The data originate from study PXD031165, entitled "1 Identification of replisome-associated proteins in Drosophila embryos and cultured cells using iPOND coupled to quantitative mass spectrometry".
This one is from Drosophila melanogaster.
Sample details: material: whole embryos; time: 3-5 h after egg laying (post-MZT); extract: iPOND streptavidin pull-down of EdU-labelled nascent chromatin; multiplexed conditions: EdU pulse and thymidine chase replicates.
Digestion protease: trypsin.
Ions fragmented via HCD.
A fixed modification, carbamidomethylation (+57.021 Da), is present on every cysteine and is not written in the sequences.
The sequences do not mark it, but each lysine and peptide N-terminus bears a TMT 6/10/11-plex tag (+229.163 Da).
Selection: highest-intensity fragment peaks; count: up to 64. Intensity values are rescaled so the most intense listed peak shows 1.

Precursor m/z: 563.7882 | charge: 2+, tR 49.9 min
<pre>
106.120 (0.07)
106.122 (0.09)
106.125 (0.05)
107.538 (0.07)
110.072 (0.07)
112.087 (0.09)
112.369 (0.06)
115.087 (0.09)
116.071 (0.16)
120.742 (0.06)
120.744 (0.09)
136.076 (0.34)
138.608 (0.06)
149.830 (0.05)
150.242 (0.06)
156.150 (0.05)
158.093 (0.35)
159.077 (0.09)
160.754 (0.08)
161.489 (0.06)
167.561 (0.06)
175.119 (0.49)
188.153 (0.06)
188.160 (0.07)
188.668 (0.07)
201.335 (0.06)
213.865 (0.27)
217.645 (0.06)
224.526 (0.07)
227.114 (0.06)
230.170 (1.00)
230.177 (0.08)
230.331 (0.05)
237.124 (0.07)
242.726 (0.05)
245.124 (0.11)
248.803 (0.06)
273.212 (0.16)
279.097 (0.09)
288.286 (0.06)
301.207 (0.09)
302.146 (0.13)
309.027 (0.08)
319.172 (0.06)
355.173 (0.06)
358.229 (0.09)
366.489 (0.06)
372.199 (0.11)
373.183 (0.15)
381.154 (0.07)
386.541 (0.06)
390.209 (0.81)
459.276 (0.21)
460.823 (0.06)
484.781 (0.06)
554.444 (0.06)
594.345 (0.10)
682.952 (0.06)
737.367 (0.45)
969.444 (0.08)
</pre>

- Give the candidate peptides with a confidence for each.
  AGTYDAGSR [99%]

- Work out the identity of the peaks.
  175.119,y1 +R
319.172,y3 +GS
390.209,y4 +A
301.207,b1 +A
358.229,b2 +G
459.276,b3 +T
737.367,b5 +YD
158.093,y1-NH3
245.124,y2-NH3
302.146,y3-NH3
372.199,y4-H2O
373.183,y4-NH3
273.212,a1
159.077,int GT
279.097,int YD
112.087,imm. R-NH3
136.076,imm. Y
230.170,cleaved tag

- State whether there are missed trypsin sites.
  None present.

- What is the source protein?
  LD23810p (CG9346, Q7K0X5), residues 82 to 90.

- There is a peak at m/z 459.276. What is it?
  m/z 459.276 is b3: the first 3 residues (AGT), charge 1+.